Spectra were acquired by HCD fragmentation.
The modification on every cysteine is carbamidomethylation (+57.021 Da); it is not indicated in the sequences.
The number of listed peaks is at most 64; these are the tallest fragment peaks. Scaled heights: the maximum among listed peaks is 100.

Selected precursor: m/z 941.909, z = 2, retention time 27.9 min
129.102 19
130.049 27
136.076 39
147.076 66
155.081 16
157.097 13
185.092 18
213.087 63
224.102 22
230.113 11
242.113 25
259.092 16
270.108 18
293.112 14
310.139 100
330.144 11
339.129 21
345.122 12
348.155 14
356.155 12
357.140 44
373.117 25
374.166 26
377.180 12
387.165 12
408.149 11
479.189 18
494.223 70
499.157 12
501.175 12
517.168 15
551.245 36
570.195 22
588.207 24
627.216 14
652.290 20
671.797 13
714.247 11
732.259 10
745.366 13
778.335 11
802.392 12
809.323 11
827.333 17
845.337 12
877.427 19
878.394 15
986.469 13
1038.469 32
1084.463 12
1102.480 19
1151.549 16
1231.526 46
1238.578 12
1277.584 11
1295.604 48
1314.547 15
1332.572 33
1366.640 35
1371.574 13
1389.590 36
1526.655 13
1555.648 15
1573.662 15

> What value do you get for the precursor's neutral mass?
1881.803 Da, calculated as (m/z − 1.00728) × 2.

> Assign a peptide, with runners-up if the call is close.
SGPDCAGSLKEETGPSYQ
Chance of being right: 0.99

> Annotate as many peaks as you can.
130.05 y1-NH3, 136.08 Y immonium, 147.08 y1, 155.08 int(GP), 157.10 int(PS-CO), 185.09 int(PS), 213.09 int(PD), 224.10 b3-H2O, 242.11 b3, 259.09 int(EE), 270.11 int(GPD), 293.11 y2-NH3, 310.14 y2, 330.14 int(PSY-H2O), 339.13 b4-H2O, 348.16 int(PSY), 357.14 b4, 373.12 int(PDC), 494.22 y4, 499.16 b5-H2O, 501.18 int(PDCAG), 517.17 b5, 551.25 y5, 570.20 b6-H2O, 588.21 b6, 627.22 b7-H2O, 652.29 y6, 714.25 b8-H2O, 732.26 b8, 778.34 b16-H2O 2+, 827.33 b9-H2O, 845.34 b9, 1038.47 y9, 1084.46 b11-H2O, 1102.48 b11, 1151.55 y10, 1231.53 b12, 1238.58 y11, 1277.58 y12-H2O, 1295.60 y12, 1314.55 b13-H2O, 1332.57 b13, 1366.64 y13, 1371.57 b14-H2O, 1389.59 b14, 1526.66 y14, 1555.65 b16-H2O, 1573.66 b16

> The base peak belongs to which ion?
That's y2 at m/z 310.139, in other words the last 2 residues (YQ), charge 1+.

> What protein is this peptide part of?
Synaptopodin-2 (SYNPO2, Q9UMS6), residues 148 to 165.